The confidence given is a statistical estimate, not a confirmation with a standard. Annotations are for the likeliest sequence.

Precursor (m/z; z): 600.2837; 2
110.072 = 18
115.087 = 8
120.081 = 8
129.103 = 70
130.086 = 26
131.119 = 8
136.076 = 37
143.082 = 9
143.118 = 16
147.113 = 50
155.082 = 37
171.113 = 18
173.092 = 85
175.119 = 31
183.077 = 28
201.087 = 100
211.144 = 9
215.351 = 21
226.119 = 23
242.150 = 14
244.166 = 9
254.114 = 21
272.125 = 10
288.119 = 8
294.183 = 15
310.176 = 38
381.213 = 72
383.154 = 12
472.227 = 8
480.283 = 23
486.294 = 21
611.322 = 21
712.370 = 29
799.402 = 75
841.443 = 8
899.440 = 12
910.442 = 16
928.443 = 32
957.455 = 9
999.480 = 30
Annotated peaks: int(AA-CO) 115.087; y1-H2O 129.103; y1-NH3 130.086; Y immonium 136.076; int(AA) 143.082; int(VA-CO) 143.118; y1 147.113; int(VA) 171.113; a2 173.092; b2-H2O 183.077; b2 201.087; b3-H2O 254.114; b3 272.125; int(AES) 288.119; y2 310.176; y3 381.213; b4-H2O 383.154; y4 480.283; y5 611.322; y6 712.370; y7 799.402; y8-H2O 910.442; y8 928.443; y9 999.480
Top hit: EAAESTMVAYK, 0.99
Chemical formula: C51H82N12O19S
Share of listed intensity explained: 77%
Cleavages seen: 9 of 10
Protein match: GF14b protein (GF14b, I1I791)
Location: 144-154
Order not shown by the fragments: E1-A2

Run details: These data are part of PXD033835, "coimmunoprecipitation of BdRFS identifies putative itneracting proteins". Species: Brachypodium distachyon. Sample details: material: leaf; health: healthy; extract: co-immunoprecipitation eluate, in-gel trypsin digest. Protease used: trypsin. The peptides were measured on Q Exactive HF. Fragment m/z values are singly charged equivalents where a charge could be assigned, and as recorded otherwise.